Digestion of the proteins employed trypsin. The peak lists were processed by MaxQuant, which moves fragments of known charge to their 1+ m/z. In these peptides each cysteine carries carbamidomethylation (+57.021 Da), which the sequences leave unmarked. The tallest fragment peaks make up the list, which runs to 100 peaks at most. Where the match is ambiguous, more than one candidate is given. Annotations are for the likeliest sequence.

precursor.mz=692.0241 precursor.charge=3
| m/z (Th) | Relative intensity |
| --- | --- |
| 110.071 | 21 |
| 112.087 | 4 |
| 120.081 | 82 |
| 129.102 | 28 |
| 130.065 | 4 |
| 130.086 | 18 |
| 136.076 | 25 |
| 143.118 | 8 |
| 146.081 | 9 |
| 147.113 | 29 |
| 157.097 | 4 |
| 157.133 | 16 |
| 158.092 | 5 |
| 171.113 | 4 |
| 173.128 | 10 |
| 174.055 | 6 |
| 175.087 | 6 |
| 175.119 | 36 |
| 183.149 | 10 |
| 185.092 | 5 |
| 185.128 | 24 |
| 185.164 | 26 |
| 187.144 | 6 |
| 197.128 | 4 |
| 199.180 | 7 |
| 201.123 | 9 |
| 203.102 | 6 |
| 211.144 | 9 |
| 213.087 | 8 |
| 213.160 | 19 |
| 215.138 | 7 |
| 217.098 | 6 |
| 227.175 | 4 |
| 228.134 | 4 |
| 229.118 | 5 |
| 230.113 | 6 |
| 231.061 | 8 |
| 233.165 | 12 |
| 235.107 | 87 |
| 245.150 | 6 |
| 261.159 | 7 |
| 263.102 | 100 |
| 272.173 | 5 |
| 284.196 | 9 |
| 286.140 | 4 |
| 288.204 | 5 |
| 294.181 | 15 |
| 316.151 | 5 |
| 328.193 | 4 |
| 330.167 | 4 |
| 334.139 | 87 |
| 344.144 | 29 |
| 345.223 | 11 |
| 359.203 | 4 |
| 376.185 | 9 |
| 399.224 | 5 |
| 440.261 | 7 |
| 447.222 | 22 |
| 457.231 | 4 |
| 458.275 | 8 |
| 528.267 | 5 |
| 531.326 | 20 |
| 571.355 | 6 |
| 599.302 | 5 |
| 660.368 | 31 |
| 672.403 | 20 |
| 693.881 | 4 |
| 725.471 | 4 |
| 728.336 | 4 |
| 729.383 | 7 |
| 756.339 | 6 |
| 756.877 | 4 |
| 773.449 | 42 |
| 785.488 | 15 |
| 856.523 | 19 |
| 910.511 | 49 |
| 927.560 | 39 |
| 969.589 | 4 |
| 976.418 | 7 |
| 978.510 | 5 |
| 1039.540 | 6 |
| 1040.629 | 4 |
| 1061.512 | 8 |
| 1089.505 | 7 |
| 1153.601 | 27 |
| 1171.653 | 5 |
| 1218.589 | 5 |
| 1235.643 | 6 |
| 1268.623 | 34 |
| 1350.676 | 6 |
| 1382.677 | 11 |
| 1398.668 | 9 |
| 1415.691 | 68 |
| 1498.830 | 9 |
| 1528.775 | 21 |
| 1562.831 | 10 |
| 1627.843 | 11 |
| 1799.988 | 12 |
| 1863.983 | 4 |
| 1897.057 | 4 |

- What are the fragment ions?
    175.119 y1 +R
  288.204 y2 +L
  345.223 y3 +G
  531.326 y5 +SV
  660.368 y6 +E
  773.449 y7 +L
  910.511 y8 +H
  1039.540 y9 +E
  1153.601 y10 +N
  1268.623 y11 +D
  1415.691 y12 +F
  1528.775 y13 +I
  1627.843 y14 +V
  263.102 b2 +DF
  334.139 b3 +A
  447.222 b4 +L
  158.092 y1-NH3
  328.193 y3-NH3
  1398.668 y12-NH3
  235.107 a2
  129.102 int VG-CO
  143.118 int GL-CO
  157.097 int VG
  157.133 int AL-CO
  171.113 int GL
  185.128 int AL
  185.164 int LV-CO
  213.160 int LV
  233.165 int IF-CO
  261.159 int IF
  284.196 int ALV
  316.151 int ESV
  330.167 int LES
  376.185 int IFD
  110.071 imm(H)
  112.087 imm(R-NH3)
  120.081 imm(F)

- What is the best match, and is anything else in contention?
    DFALVIFDNEHLESVGLR	confident, 99%

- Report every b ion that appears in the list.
  b2, b3 and b4.

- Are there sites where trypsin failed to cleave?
  No site was missed.

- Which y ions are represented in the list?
  y1, y2, y3, y5, y6, y7, y8, y9, y10, y11, y12, y13 and y14.